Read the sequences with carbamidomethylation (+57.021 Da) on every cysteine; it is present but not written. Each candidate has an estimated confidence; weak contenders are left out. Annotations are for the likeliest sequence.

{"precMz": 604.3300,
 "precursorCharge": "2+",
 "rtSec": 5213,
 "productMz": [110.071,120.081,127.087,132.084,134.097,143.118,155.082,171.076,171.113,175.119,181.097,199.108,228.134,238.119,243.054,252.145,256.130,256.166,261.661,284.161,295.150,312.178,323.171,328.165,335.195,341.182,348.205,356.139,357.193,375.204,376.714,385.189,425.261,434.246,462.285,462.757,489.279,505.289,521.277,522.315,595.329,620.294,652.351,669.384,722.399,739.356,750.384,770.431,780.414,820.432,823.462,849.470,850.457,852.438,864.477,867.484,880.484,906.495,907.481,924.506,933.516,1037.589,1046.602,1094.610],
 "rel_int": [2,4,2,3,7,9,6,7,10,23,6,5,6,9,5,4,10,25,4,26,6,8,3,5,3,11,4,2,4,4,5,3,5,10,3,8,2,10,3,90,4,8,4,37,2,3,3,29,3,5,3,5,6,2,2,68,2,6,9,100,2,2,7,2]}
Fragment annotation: [(175.119, "y1"), (312.178, "y2"), (425.261, "y3"), (522.315, "y4"), (669.384, "y5"), (335.195, "y5++"), (770.431, "y6"), (867.484, "y7"), (434.246, "y7++"), (924.506, "y8"), (462.757, "y8++"), (1037.589, "y9"), (1094.610, "y10"), (171.076, "b2"), (284.161, "b3"), (341.182, "b4"), (295.150, "y2-NH3"), (505.289, "y4-NH3"), (652.351, "y5-NH3"), (376.714, "y6-H2O++"), (849.470, "y7-H2O"), (850.457, "y7-NH3"), (906.495, "y8-H2O"), (907.481, "y8-NH3"), (323.171, "b4-H2O"), (521.277, "b6-H2O"), (256.166, "a3"), (595.329, "precursor-H2O++"), (127.087, "int GP-CO"), (143.118, "int GL-CO"), (155.082, "int GP"), (171.113, "int GL"), (181.097, "int PT-H2O"), (199.108, "int PT"), (228.134, "int GLG"), (238.119, "int GPT-H2O"), (256.130, "int GPT"), (348.205, "int PLH"), (110.071, "imm. H"), (120.081, "imm. F")]
Top candidate: (ac)-AGLGPTFPLHR - 0.99
Mass error: -4.5 ppm; Share of listed intensity explained: 87%; Backbone bonds with an ion: 10 of 10; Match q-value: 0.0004; Taxon: Mus musculus; Precursor neutral mass: 1206.645 Da

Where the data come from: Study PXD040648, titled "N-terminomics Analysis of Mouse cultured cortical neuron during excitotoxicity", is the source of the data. Species: Mus musculus. Experimental condition: strain: C57BL/6; material: primary cortical neurons (embryonic, 7 days in vitro); medium: neurobasal medium with B27; extract: N-terminal peptide enrichment (TAILS); fraction: fraction 1. Proteolysis was carried out with trypsin. Instrument and fragmentation method: LTQ Orbitrap, HCD.